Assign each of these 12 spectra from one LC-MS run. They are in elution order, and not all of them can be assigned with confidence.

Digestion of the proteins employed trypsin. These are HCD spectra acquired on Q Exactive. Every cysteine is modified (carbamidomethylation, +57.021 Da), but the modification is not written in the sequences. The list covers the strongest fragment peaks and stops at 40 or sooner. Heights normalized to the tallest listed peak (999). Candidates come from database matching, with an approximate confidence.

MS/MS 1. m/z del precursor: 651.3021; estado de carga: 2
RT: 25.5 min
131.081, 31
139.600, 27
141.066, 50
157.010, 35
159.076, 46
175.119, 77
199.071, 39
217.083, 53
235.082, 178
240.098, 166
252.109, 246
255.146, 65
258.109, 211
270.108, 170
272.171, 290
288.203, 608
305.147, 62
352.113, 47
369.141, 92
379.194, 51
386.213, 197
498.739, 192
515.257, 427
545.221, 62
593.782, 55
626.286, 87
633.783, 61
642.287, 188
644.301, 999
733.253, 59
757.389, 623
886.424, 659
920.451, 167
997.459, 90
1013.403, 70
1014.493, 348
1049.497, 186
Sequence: ASEQEIEENPR
Confidence in the match: 99%
Close rivals: none found
Matched intensity: 74%
Assigned peaks: 131.081 a2 | 141.066 b2-H2O | 159.076 b2 | 175.119 y1 | 199.071 SE-H2O internal | 217.083 SE internal | 240.098 EQ-H2O internal | 255.146 y2-NH3 | 258.109 EQ internal | 270.108 b3-H2O | 272.171 y2 | 379.194 y6²⁺ | 386.213 y3 | 498.739 y8-H2O²⁺ | 515.257 y4 | 545.221 b5 | 626.286 y5-H2O | 642.287 p-H2O²⁺ | 644.301 y5 | 757.389 y6 | 886.424 y7 | 997.459 y8-NH3 | 1013.403 b9-NH3 | 1014.493 y8

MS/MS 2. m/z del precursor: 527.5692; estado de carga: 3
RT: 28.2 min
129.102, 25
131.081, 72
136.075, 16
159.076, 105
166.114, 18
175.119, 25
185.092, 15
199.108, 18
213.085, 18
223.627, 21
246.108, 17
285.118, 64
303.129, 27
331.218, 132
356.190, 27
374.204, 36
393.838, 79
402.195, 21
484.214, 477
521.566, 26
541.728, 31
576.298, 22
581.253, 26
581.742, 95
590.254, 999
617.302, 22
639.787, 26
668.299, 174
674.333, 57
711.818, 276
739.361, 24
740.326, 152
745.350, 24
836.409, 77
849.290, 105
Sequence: TGSGVPDYQDDDRR
Confidence in the match: 99%
Close rivals: none found
Matched intensity: 86%
Assigned peaks: 131.081 a2 | 136.075 imm(Y) | 159.076 b2 | 166.114 y2²⁺ | 175.119 y1 | 185.092 PD-CO internal | 213.085 PD internal | 223.627 y3²⁺ | 246.108 b3 | 285.118 b4-H2O | 303.129 b4 | 331.218 y2 | 374.204 a5 | 402.195 b5 | 484.214 y7²⁺ | 521.566 p-H2O³⁺ | 541.728 y8²⁺ | 581.253 y9-H2O²⁺ | 581.742 y9-NH3²⁺ | 590.254 y9²⁺ | 639.787 y10²⁺ | 668.299 y11²⁺ | 711.818 y12²⁺ | 740.326 y13²⁺

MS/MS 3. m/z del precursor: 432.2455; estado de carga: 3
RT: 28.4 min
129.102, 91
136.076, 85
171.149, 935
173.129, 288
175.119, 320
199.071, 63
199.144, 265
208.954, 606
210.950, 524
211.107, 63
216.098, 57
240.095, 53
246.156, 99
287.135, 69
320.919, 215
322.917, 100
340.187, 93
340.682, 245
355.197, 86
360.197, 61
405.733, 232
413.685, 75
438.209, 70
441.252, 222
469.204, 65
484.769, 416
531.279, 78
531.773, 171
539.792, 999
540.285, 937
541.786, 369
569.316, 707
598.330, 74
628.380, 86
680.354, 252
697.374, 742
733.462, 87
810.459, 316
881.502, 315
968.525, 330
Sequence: VVQSAIQHSVAR
Confidence in the match: 99%
Close rivals: none found
Matched intensity: 70%
Assigned peaks: 171.149 a2 | 175.119 y1 | 199.144 b2 | 216.098 QS internal | 246.156 y2 | 287.135 QSA internal | 340.187 y6-H2O²⁺ | 340.682 y6-NH3²⁺ | 405.733 y7²⁺ | 441.252 y8²⁺ | 484.769 y9²⁺ | 539.792 y10-H2O²⁺ | 540.285 y10-NH3²⁺ | 569.316 y5 | 598.330 y11²⁺ | 680.354 y6-NH3 | 697.374 y6 | 810.459 y7 | 881.502 y8 | 968.525 y9

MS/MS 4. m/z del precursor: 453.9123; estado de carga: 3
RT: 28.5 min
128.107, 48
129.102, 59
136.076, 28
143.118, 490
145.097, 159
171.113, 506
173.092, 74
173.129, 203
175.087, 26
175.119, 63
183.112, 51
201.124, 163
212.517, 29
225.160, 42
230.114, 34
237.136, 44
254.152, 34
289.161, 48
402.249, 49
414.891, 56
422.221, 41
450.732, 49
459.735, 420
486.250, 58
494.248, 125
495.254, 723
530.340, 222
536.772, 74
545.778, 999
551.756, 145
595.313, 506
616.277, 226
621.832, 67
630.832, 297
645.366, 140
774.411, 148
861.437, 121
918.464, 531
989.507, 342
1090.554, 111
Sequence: VAVTAGSEDKLNR
Confidence in the match: 99%
Close rivals: none found
Matched intensity: 89%
Assigned peaks: 143.118 a2 | 145.097 TA-CO internal | 171.113 b2 | 173.092 TA internal | 173.129 VT-CO internal | 175.119 y1 | 183.112 VT-H2O internal | 201.124 VT internal | 230.114 TAG internal | 289.161 y2 | 402.249 y3 | 422.221 y7-H2O²⁺ | 450.732 y8-H2O²⁺ | 459.735 y8²⁺ | 486.250 y9-H2O²⁺ | 495.254 y9²⁺ | 530.340 y4 | 536.772 y10-H2O²⁺ | 545.778 y10²⁺ | 595.313 y11²⁺ | 621.832 y12-H2O²⁺ | 630.832 y12²⁺ | 645.366 y5 | 774.411 y6 | 861.437 y7 | 918.464 y8 | 989.507 y9 | 1090.554 y10

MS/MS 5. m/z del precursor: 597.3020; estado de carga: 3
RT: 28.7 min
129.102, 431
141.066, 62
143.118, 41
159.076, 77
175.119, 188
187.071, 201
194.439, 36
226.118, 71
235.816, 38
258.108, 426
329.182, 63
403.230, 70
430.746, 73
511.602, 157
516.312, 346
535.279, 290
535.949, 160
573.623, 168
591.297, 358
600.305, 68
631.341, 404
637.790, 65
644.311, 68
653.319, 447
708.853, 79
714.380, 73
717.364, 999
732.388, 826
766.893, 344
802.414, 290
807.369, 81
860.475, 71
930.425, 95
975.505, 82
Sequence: ADAVKDSQDKTDLVER
Confidence in the match: 99%
Close rivals: none found
Matched intensity: 86%
Assigned peaks: 159.076 a2 | 175.119 y1 | 187.071 b2 | 258.108 b3 | 403.230 y3 | 430.746 y7²⁺ | 511.602 y13³⁺ | 516.312 y4 | 535.279 y14³⁺ | 573.623 y15³⁺ | 591.297 p-H2O³⁺ | 600.305 b6 | 631.341 y5 | 637.790 b12²⁺ | 644.311 y11-H2O²⁺ | 653.319 y11²⁺ | 708.853 y12-NH3²⁺ | 714.380 y6-H2O | 717.364 y12²⁺ | 732.388 y6 | 766.893 y13²⁺ | 802.414 y14²⁺ | 860.475 y7 | 930.425 b9 | 975.505 y8

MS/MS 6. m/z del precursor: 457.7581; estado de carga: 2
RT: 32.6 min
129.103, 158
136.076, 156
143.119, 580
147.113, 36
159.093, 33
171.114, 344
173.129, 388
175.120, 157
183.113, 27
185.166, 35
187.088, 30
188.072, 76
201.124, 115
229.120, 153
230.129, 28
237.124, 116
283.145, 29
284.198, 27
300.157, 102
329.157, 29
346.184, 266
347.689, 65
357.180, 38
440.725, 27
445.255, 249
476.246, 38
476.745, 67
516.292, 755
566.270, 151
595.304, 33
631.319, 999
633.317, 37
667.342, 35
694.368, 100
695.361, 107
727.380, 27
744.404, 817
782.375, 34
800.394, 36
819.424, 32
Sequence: AVIDAVGNR
Confidence in the match: 99%
Close rivals: none found
Matched intensity: 71%
Assigned peaks: 143.119 a2 | 171.114 b2 | 175.120 y1 | 201.124 ID-CO internal | 229.120 ID internal | 284.198 b3 | 300.157 IDA internal | 329.157 y3-NH3 | 346.184 y3 | 445.255 y4 | 516.292 y5 | 631.319 y6 | 727.380 y7-NH3 | 744.404 y7

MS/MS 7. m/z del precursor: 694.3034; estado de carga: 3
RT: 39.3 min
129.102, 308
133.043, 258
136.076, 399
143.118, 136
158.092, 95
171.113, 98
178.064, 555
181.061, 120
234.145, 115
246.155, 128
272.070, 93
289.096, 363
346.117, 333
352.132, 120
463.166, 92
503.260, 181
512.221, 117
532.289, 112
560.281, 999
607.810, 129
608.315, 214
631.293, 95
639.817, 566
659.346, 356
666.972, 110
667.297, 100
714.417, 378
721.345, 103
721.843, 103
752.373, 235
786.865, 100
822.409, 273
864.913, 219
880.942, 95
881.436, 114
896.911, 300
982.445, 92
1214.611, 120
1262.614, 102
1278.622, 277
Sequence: CQGYMYPAKDQQVMM[Oxidation]SK
Confidence in the match: 55%
Close rivals: CQGYMYPAKDQQVM[Oxidation]MSK (45%)
Localization is not certain.
Assigned peaks, taking the likeliest candidate: 129.102 y1-H2O | 133.043 a1 | 136.076 imm(Y) | 234.145 y2 | 272.070 b2-NH3 | 289.096 b2 | 346.117 b3 | 352.132 GYM internal | 512.221 y4 | 631.293 y11-NH3²⁺ | 639.817 y11²⁺ | 721.345 y12²⁺ | 721.843 y12²⁺ 13C | 786.865 y13²⁺ | 864.913 y15-CH4SO²⁺ | 896.911 y15²⁺ | 982.445 y8 | 1278.622 y11

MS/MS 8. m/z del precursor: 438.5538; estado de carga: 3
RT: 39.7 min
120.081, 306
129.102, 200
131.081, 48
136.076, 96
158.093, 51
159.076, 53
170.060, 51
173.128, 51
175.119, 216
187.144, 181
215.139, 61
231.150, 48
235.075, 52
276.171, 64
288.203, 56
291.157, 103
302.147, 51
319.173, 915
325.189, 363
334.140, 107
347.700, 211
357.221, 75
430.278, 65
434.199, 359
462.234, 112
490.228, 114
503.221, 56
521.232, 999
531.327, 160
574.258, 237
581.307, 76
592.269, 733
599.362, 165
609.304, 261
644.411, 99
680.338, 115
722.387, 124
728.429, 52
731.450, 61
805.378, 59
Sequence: FKEGFIASDGSR
Confidence in the match: 99%
Close rivals: none found
Matched intensity: 66%
Assigned peaks: 120.081 imm(F) | 131.081 AS-CO internal | 158.093 y1-NH3 | 159.076 AS internal | 175.119 y1 | 276.171 b2 | 302.147 y3-NH3 | 319.173 y3 | 334.140 EGF internal | 434.199 y4 | 462.234 b4 | 503.221 y5-H2O | 521.232 y5 | 574.258 y6-H2O | 581.307 a5 | 592.269 y6 | 609.304 b5 | 722.387 b6

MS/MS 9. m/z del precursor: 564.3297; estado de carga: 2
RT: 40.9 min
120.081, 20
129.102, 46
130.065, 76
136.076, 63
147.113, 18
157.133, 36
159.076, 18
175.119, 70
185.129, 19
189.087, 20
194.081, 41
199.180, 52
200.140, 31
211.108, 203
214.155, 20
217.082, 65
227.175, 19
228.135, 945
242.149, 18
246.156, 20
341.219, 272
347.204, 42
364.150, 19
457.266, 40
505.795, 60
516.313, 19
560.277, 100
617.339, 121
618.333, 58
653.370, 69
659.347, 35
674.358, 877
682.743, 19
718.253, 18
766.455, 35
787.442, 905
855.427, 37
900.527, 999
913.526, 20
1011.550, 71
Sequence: VQIIGGNVATR
Confidence in the match: 99%
Close rivals: none found
Matched intensity: 84%
Assigned peaks: 175.119 y1 | 199.180 II-CO internal | 200.140 a2 | 211.108 b2-NH3 | 214.155 QI-CO internal | 227.175 II internal | 228.135 b2 | 242.149 QI internal | 341.219 b3 | 347.204 y3 | 505.795 y10-H2O²⁺ | 617.339 y6 | 674.358 y7 | 787.442 y8 | 900.527 y9 | 1011.550 y10-NH3
Probable co-eluting peptide: SEFLHQLQK, charge 2, m/z 565.30; its peaks: 147.113 y1 | 217.082 b2 | 364.150 b3 | 516.313 y4 | 653.370 y5 | 766.455 y6 | 913.526 y7

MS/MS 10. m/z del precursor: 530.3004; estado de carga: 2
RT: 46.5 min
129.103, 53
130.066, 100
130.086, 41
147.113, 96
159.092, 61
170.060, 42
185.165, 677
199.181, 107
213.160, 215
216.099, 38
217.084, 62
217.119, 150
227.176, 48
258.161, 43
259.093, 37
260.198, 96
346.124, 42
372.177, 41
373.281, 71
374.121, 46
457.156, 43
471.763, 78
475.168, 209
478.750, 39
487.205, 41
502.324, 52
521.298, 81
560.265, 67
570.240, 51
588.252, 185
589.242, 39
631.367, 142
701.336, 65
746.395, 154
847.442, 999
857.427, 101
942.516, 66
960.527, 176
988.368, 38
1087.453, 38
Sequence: VLTDEEIIK
Confidence in the match: 99%
Close rivals: none found
Matched intensity: 77%
Assigned peaks: 129.103 y1-H2O | 130.086 y1-NH3 | 147.113 y1 | 185.165 a2 | 199.181 II-CO internal | 213.160 b2 | 217.084 TD internal | 227.176 II internal | 259.093 EE internal | 260.198 y2 | 346.124 TDE internal | 372.177 EEI internal | 373.281 y3 | 374.121 DEE internal | 471.763 y8-H2O²⁺ | 475.168 TDEE internal | 487.205 DEEI internal | 502.324 y4 | 521.298 p-H2O²⁺ | 631.367 y5 | 746.395 y6 | 847.442 y7 | 942.516 y8-H2O | 960.527 y8

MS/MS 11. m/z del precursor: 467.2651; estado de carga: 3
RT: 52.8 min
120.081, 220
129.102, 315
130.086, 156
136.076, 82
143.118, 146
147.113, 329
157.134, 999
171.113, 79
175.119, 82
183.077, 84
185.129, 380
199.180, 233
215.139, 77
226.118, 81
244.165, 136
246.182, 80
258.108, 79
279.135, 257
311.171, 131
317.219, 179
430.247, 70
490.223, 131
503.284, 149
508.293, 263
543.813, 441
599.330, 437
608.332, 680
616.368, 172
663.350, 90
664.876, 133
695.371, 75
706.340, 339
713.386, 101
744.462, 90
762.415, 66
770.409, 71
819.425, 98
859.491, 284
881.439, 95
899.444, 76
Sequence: ALEAGVDKLADAVK
Confidence in the match: 99%
Close rivals: none found
Matched intensity: 63%
Assigned peaks: 129.102 y1-H2O | 130.086 y1-NH3 | 143.118 AV-CO internal | 147.113 y1 | 157.134 a2 | 171.113 AV internal | 185.129 b2 | 246.182 y2 | 258.108 EAG internal | 317.219 y3 | 430.247 y8²⁺ | 503.284 y5 | 508.293 y10²⁺ | 543.813 y11²⁺ | 608.332 y12²⁺ | 616.368 y6 | 664.876 y13²⁺ | 744.462 y7 | 859.491 y8

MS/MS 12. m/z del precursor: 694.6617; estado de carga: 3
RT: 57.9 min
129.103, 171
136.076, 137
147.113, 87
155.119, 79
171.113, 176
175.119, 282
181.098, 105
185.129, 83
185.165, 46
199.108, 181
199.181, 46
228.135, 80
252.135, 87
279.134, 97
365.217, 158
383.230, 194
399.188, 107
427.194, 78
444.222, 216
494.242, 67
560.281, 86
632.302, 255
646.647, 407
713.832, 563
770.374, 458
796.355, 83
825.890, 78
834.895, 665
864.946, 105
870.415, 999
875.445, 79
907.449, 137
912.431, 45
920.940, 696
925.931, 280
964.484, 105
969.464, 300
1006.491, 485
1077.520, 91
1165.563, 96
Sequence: GSPTAELYFENCRIPGDR
Confidence in the match: 99%
Close rivals: none found
Matched intensity: 68%
Assigned peaks: 136.076 imm(Y) | 171.113 PT-CO internal | 175.119 y1 | 181.098 PT-H2O internal | 199.108 PT internal | 399.188 PTAE internal | 427.194 y4-NH3 | 444.222 y4 | 494.242 y8²⁺ | 632.302 y10²⁺ | 646.647 y16³⁺ | 713.832 y11²⁺ | 770.374 y12²⁺ | 825.890 y13-H2O²⁺ | 834.895 y13²⁺ | 870.415 y14²⁺ | 912.431 y15-NH3²⁺ | 920.940 y15²⁺ | 969.464 y16²⁺